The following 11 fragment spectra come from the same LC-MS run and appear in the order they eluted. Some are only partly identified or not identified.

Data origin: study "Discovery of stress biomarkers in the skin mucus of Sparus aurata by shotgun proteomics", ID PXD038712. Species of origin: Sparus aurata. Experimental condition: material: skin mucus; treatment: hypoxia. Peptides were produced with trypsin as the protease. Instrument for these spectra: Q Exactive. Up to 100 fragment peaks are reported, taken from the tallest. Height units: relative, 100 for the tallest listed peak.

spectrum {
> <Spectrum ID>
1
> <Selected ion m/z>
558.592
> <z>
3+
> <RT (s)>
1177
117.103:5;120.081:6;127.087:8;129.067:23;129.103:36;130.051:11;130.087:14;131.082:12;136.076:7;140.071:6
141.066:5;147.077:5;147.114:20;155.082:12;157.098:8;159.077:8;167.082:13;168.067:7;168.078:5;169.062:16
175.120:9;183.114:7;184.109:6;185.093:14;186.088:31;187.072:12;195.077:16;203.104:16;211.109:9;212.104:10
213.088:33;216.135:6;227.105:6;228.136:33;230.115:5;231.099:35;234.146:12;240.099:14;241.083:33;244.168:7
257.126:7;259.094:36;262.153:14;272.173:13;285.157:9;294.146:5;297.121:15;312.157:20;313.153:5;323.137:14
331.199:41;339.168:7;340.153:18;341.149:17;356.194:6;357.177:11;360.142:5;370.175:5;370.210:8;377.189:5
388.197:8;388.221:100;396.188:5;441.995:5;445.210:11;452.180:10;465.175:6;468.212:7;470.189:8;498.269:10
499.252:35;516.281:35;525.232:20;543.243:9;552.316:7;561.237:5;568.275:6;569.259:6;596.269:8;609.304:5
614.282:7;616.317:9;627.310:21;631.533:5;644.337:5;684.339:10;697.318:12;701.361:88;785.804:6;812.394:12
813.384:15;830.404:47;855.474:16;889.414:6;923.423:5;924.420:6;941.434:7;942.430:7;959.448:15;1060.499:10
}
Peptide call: EEVQGATEEGQQGPSK
Confidence: confident, 99%
Protein match: Aspartate--tRNA ligase, cytoplasmic (DARS1, A0A671XKG4)
Annotated peaks: 127.09 = internal-GP-CO; 129.07 = internal-GA; 129.10 = y1-H2O; 130.09 = y1-NH3; 147.11 = y1; 155.08 = internal-GP; 157.10 = y3-H2O^2; 159.08 = internal-EG-CO; 167.08 = internal-PS-H2O; 169.06 = internal-EG-H2O; 185.09 = internal-PS; 186.09 = internal-QG; 187.07 = internal-EG; 212.10 = internal-GAT-H2O; 216.14 = y2-H2O; 228.14 = internal-VQ; 230.12 = internal-GAT; 231.10 = a2; 234.15 = y2; 241.08 = b2-H2O; 257.13 = internal-QQ; 259.09 = b2; 285.16 = internal-VQG; 331.20 = y3; 339.17 = internal-EVQ-H2O; 340.15 = b3-H2O; 356.19 = internal-VQGA; 357.18 = internal-EVQ; 360.14 = internal-TEE; 370.18 = internal-QGPS; 370.21 = y4-H2O; 388.22 = y4; 468.21 = b4-H2O; 498.27 = y5-H2O; 499.25 = y5-NH3; 516.28 = y5; 525.23 = b5-H2O; 543.24 = b5; 596.27 = b6-H2O; 614.28 = b6; 627.31 = y6-NH3; 644.34 = y6; 684.34 = y7-NH3; 697.32 = b7-H2O; 701.36 = y7; 812.39 = y8-H2O; 813.38 = y8-NH3; 830.40 = y8; 941.43 = y9-H2O; 942.43 = y9-H2O iso1; 959.45 = y9; 1060.50 = y10

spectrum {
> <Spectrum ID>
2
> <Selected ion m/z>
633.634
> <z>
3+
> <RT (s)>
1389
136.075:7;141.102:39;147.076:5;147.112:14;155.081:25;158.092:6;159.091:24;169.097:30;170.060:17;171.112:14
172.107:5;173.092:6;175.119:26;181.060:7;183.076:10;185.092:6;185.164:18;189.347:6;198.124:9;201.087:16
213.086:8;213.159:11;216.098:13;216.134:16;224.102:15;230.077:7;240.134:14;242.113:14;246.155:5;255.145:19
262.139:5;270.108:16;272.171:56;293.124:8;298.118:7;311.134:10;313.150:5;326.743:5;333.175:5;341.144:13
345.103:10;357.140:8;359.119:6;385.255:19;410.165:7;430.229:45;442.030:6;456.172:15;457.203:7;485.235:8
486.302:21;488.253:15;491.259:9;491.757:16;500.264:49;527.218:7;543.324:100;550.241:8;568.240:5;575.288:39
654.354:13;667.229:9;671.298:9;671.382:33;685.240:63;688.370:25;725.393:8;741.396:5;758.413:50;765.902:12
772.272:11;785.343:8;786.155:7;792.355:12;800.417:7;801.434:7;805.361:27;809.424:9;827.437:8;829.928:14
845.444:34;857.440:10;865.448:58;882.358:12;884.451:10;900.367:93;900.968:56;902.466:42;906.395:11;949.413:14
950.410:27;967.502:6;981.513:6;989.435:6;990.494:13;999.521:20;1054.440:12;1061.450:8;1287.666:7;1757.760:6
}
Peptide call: KSPGDADGGDPGSSQGTLPR
Confidence: confident, 99%
Protein match: Uncharacterized LOC115591284 (LOC115591284, A0A671UTC1)
Annotated peaks: 155.08 = internal-PG; 158.09 = y1-NH3; 175.12 = y1; 185.09 = internal-SP; 198.12 = b2-H2O; 213.09 = internal-DP; 216.10 = internal-SQ; 216.13 = b2; 224.10 = internal-SPG-H2O; 230.08 = internal-DGG; 242.11 = internal-SPG; 255.15 = y2-NH3; 270.11 = internal-PGD; 272.17 = y2; 341.14 = internal-PGDA; 345.10 = internal-DGGD; 357.14 = internal-SPGD; 359.12 = internal-GDAD; 385.26 = y3; 456.17 = internal-PGDAD; 457.20 = internal-PGSSQ; 485.24 = b5; 486.30 = y4; 491.26 = y10-H2O^2; 500.26 = y10^2; 543.32 = y5; 654.35 = y6-NH3; 671.30 = b7; 671.38 = y6; 758.41 = y7; 785.34 = b9; 805.36 = b18-H2O^2; 827.44 = y8-H2O; 845.44 = y8; 882.36 = b10-H2O; 884.45 = y9-H2O; 900.37 = b10; 902.47 = y9; 981.51 = y10-H2O; 999.52 = y10; 1054.44 = b12

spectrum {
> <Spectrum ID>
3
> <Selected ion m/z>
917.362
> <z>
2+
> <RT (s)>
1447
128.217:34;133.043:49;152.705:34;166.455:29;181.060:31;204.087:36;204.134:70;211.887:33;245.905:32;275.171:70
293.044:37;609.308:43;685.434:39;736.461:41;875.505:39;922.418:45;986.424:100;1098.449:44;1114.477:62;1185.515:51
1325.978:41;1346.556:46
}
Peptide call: VDGC(+57.02)GC(+57.02)AQGTYM(+15.99)NEAGK
Confidence: fairly confident, 90%
Protein match: VWFD domain-containing protein (A0A671UB16)
Annotated peaks: 133.04 = Imm-C(cam); 204.13 = y2; 275.17 = y3; 986.42 = y9; 1114.48 = y10; 1185.52 = y11

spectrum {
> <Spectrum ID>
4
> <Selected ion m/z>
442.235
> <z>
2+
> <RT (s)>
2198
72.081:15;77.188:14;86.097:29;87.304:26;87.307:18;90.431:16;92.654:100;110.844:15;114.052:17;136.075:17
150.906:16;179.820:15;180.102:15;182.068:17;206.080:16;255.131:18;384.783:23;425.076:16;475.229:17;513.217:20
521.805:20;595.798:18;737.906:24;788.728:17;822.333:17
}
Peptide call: TPLPNDAR
Confidence: tentative, 60%
Annotated peaks: 86.10 = Imm-L/I; 475.23 = y4

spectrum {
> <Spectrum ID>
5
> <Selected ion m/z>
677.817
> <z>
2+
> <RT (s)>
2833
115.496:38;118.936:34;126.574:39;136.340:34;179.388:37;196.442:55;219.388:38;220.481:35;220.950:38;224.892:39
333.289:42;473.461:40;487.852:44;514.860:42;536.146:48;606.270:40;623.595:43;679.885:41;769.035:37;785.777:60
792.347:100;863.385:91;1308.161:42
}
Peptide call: ITNYAWDQSEK
Confidence: fairly confident, 90%
Protein match: Calcyclin-binding protein (CACYBP, A0A671WWG4)
Annotated peaks: 606.27 = y5; 792.35 = y6; 863.39 = y7

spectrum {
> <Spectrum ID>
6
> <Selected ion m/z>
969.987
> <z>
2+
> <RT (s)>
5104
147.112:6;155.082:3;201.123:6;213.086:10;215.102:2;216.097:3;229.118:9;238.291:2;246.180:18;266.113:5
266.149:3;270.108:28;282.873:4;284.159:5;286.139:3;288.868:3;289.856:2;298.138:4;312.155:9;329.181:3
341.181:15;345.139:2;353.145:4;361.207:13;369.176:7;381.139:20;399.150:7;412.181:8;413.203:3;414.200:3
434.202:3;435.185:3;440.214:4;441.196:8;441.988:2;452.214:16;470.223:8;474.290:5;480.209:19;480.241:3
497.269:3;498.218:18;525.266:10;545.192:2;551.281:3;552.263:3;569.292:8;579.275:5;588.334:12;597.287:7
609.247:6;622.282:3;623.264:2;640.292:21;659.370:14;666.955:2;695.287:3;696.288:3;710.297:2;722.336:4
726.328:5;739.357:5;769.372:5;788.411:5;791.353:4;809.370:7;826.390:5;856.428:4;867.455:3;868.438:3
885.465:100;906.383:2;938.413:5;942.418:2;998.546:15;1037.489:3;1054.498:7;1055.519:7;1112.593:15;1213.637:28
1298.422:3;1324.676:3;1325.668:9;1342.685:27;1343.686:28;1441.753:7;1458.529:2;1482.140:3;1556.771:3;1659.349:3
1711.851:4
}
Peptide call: VEGPDVETNLPEANIDVK
Confidence: confident, 99%
Protein match: AHNAK nucleoprotein (AHNAK, A0A671VWS5)
Annotated peaks: 147.11 = y1; 155.08 = internal-GP; 201.12 = a2; 213.09 = internal-PD; 215.10 = internal-DV; 216.10 = internal-TN; 229.12 = b2; 246.18 = y2; 270.11 = internal-GPD; 286.14 = b3; 298.14 = internal-PEA; 312.16 = internal-PDV; 329.18 = internal-TNL; 345.14 = internal-ETN; 361.21 = y3; 369.18 = internal-GPDV; 399.15 = internal-EGPD; 412.18 = internal-PEAN; 414.20 = internal-ANID; 441.20 = internal-PDVE; 470.22 = a5; 474.29 = y4; 480.21 = b5-H2O; 498.22 = b5; 525.27 = internal-PEANI; 569.29 = a6; 579.28 = b6-H2O; 588.33 = y5; 597.29 = b6; 640.29 = internal-PEANID; 659.37 = y6; 726.33 = b7; 788.41 = y7; 809.37 = b8-H2O; 867.46 = y8-H2O; 868.44 = y8-NH3; 885.47 = y8; 998.55 = y9; 1054.50 = b10; 1112.59 = y10; 1213.64 = y11; 1324.68 = y12-H2O; 1342.69 = y12; 1343.69 = y12 iso1; 1441.75 = y13; 1556.77 = y14

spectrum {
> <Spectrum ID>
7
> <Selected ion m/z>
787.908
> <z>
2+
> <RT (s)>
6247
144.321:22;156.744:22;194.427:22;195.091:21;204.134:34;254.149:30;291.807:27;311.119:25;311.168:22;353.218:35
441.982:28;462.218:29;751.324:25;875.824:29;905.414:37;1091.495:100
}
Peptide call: LGITVWSQDLEEGK
Confidence: fairly confident, 90%
Protein match: START domain-containing protein 10 (STARD10, A0A671VT45)
Annotated peaks: 204.13 = y2; 462.22 = y4; 905.41 = y8; 1091.50 = y9

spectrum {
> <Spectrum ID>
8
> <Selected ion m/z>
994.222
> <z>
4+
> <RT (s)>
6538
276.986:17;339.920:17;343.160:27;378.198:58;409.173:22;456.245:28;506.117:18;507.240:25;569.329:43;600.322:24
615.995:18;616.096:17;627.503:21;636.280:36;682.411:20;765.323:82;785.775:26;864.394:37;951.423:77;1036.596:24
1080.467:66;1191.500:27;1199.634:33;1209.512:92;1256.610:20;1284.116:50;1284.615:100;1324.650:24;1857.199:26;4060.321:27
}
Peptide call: VNELLIKPEPLDSTEEKEEEEDVVEESVEEESGSK
Confidence: fairly confident, 90%
Protein match: Epithelial splicing regulatory protein 1 (ESRP1, A0A671UHN3)
Annotated peaks: 343.16 = b3; 378.20 = y4; 456.25 = b4; 507.24 = y5; 569.33 = b5; 636.28 = y6; 682.41 = b6; 765.32 = y7; 864.39 = y8; 951.42 = y9; 1036.60 = b9; 1080.47 = y10; 1191.50 = y11-H2O; 1209.51 = y11; 1284.12 = b22^2; 1284.62 = b22^2 iso1; 1324.65 = b23-H2O^2

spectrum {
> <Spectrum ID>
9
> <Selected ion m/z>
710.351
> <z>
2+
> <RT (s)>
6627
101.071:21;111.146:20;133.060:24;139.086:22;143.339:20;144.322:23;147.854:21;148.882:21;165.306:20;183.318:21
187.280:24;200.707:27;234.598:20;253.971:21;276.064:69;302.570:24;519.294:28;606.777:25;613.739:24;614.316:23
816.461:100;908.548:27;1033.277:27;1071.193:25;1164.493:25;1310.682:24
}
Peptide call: DC(+57.02)SQLPSIMGALK
Confidence: fairly confident, 90%
Protein match: Inositol polyphosphate-1-phosphatase (INPP1, A0A671U2H8)
Annotated peaks: 101.07 = Imm-Q; 276.06 = b2; 519.29 = y5; 816.46 = y8

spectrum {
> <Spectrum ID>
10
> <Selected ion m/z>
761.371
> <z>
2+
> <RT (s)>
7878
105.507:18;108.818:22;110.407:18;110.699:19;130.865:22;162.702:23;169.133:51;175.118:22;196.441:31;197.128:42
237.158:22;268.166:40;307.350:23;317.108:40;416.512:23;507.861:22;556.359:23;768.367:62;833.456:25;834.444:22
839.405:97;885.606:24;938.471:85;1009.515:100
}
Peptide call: SNDPVAVAFSDMLR
Confidence: fairly confident, 90%
Protein match: Tropomodulin 2 (TMOD3, A0A671XXZ7)
Annotated peaks: 169.13 = internal-PV-CO; 175.12 = y1; 197.13 = internal-PV; 268.17 = internal-PVA; 317.11 = b3; 768.37 = y6; 839.41 = y7; 938.47 = y8; 1009.52 = y9

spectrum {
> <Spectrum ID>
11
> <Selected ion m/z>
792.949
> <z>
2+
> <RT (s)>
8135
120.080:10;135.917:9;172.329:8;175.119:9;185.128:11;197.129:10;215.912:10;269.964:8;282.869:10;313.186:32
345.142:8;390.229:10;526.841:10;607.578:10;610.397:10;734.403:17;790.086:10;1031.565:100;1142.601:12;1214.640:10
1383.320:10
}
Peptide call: ALQLQPSLPLAFMR
Confidence: fairly confident, 90%
Protein match: SGT1 homolog, MIS12 kinetochore complex assembly cochaperone (SUGT1, A0A671WQ40)
Annotated peaks: 120.08 = Imm-F; 175.12 = y1; 185.13 = b2; 313.19 = b3; 734.40 = y6; 1031.57 = y9; 1142.60 = y10-NH3